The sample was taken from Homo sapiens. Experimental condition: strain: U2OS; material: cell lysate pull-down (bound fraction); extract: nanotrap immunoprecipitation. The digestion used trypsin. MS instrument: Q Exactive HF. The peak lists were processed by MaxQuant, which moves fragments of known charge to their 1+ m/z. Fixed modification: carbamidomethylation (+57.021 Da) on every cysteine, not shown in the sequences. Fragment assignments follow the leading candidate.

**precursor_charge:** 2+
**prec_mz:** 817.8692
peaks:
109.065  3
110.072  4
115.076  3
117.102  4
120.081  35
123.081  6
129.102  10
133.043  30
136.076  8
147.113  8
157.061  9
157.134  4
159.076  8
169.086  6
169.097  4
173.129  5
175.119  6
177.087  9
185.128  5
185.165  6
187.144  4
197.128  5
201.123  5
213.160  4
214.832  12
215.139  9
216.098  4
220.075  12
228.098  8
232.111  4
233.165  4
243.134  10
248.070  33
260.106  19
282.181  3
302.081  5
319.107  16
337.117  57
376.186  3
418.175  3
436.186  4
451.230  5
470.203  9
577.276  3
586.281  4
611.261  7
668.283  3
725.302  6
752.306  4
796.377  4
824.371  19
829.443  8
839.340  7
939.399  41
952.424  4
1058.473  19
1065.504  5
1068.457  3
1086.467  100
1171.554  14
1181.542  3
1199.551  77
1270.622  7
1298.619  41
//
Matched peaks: y2 +SA = 177.087; y3 +C = 337.117; y4 +V = 436.186; b2 +AL = 185.128; b4 +EH = 451.230; b5 +C = 611.261; b6 +G = 668.283; b7 +G = 725.302; b8 +V = 824.371; b9 +D = 939.399; b9²⁺ = 470.203; b10 +F = 1086.467; b11 +L = 1199.551; b12 +V = 1298.619; y2-H2O = 159.076; y3-H2O = 319.107; y4-H2O = 418.175; b10-H2O = 1068.457; b11-H2O = 1181.542; a2 = 157.134; a8 = 796.377; a10 = 1058.473; a11 = 1171.554; a12 = 1270.622; LV-CO internal = 185.165; LV internal = 213.160; LE-CO internal = 215.139; CS-CO internal = 220.075; VC-CO internal = 232.111; LE internal = 243.134; CS internal = 248.070; VC internal = 260.106; DFL internal = 376.186; imm(H) = 110.072; imm(F) = 120.081; imm(C(cam)) = 133.043
Likeliest peptide: ALEHCGGVDFLVCSA, 99%
Calculated monoisotopic mass: 1633.7229 Da
Mass error: +0.6 ppm
Cleavages seen: 11 of 14
Protein match: Dehydrogenase/reductase SDR family member 2, mitochondrial (DHRS2, Q13268)